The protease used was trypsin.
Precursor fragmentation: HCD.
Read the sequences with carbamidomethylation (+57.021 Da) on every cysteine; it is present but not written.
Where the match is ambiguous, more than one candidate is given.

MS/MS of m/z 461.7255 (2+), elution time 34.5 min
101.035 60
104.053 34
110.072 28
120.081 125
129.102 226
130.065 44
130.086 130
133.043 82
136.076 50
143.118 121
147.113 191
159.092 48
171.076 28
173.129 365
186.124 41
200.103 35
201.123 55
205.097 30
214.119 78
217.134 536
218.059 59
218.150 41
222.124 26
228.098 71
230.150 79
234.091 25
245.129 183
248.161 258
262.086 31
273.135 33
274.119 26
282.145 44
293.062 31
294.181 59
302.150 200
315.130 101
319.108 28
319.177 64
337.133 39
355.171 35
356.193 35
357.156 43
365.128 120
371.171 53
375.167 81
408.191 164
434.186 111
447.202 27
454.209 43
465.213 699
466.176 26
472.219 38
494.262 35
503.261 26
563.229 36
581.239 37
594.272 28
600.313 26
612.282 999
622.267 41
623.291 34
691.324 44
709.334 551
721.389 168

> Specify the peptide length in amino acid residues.
Residue count: 8.

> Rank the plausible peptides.
1) (carb)-GLPFGCTK [0.99]

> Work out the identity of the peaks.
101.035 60 b1
104.053 34 ?
110.072 28 ?
120.081 125 imm F
129.102 226 y1-H2O
130.065 44 ?
130.086 130 y1-NH3
133.043 82 imm C(cam)
136.076 50 ?
143.118 121 ?
147.113 191 y1
159.092 48 ?
171.076 28 ?
173.129 365 ?
186.124 41 a2
200.103 35 ?
201.123 55 ?
205.097 30 internal-FG
214.119 78 b2
217.134 536 internal-PF-CO
218.059 59 internal-GC
218.150 41 ?
222.124 26 ?
228.098 71 ?
230.150 79 y2-H2O
234.091 25 internal-CT-CO
245.129 183 internal-PF
248.161 258 y2
262.086 31 internal-CT
273.135 33 ?
274.119 26 ?
282.145 44 ?
293.062 31 ?
294.181 59 ?
302.150 200 internal-PFG
315.130 101 ?
319.108 28 internal-GCT
319.177 64 ?
337.133 39 ?
355.171 35 y6 2+
356.193 35 ?
357.156 43 ?
365.128 120 internal-FGC
371.171 53 ?
375.167 81 ?
408.191 164 y3
434.186 111 ?
447.202 27 y4-H2O
454.209 43 ?
465.213 699 y4
466.176 26 internal-FGCT
472.219 38 ?
494.262 35 ?
503.261 26 ?
563.229 36 internal-PFGCT
581.239 37 ?
594.272 28 y5-H2O
600.313 26 ?
612.282 999 y5
622.267 41 ?
623.291 34 ?
691.324 44 y6-H2O
709.334 551 y6
721.389 168 ?

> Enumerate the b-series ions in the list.
b1 and b2.

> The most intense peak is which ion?
m/z 612.282 is y5: the last 5 residues (FGCTK), charge 1+.

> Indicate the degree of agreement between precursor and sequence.
The expected m/z is 461.7262, making the error -1.5 ppm.